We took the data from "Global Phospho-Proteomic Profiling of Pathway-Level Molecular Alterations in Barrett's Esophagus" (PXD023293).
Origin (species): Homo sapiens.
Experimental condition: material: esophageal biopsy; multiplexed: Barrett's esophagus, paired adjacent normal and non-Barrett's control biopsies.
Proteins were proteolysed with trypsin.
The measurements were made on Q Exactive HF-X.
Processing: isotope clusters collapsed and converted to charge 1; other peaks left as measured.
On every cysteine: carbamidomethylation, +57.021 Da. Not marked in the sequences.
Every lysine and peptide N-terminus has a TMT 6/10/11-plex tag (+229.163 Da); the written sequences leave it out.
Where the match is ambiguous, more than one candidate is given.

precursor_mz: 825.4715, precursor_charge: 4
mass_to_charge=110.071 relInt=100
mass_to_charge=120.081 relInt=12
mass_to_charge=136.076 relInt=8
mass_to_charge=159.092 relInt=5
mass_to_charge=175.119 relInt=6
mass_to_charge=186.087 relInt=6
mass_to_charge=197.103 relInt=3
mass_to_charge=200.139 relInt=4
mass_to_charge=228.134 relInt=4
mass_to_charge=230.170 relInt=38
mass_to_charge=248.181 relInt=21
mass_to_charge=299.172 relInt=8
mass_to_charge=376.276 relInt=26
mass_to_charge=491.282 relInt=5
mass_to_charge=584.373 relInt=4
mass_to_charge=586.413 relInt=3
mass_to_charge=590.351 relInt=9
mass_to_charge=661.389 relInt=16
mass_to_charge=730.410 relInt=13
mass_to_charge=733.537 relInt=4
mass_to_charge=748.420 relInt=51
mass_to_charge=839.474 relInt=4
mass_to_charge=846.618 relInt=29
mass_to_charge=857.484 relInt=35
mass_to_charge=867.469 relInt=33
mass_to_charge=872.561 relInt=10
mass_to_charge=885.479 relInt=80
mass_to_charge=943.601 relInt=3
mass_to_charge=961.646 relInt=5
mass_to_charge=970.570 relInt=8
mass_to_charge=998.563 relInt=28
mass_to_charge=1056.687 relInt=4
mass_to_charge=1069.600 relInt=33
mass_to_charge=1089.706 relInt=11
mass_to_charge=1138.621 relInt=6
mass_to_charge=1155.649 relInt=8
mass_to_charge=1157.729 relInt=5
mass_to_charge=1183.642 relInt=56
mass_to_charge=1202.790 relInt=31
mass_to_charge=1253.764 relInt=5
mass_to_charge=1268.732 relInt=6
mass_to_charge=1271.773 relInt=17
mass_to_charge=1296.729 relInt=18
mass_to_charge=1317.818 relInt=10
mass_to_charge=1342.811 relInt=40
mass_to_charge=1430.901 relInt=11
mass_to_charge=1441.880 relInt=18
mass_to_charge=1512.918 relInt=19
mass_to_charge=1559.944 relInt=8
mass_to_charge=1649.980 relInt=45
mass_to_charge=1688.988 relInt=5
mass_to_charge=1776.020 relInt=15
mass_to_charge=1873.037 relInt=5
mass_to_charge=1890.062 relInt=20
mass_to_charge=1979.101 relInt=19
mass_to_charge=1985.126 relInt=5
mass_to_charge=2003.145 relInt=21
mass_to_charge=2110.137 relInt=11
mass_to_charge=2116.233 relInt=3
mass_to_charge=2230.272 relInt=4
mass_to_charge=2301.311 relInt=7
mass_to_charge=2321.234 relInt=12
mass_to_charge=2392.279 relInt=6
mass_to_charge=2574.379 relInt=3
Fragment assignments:
mz,ion
110.071,imm(H)
120.081,imm(F)
186.087,internal AN
200.139,internal NI-CO
228.134,internal NI
230.170,whole tag
299.172,internal IAN
376.276,y(1)
491.282,b(2)
590.351,b(3)
661.389,b(4)
730.410,b(5)-H2O
733.537,y(2)
748.420,b(5)
846.618,y(3)
857.484,a(6)
867.469,b(6)-H2O
885.479,b(6)
961.646,y(4)
970.570,a(7)
998.563,b(7)
1069.600,b(8)
1089.706,y(5)
1155.649,a(9)
1183.642,b(9)
1202.790,y(6)
1268.732,a(10)
1296.729,b(10)
1317.818,y(7)
1430.901,y(8)
1559.944,y(9)
1688.988,y(10)
1776.020,y(11)
1873.037,y(12)-NH3
1890.062,y(12)
1985.126,y(13)-H2O
2003.145,y(13)
2116.233,y(14)
2230.272,y(15)
2301.311,y(16)
Top candidate: NFVASHIANILNSEELDIQDLKK [99%]
Calculated mass: 3297.8541 Da
Precursor mass error: +0.8 ppm
Protein: Apolipoprotein B-100 (APOB, P04114)
Organism: Homo sapiens
Neutral mass: 3297.857 Da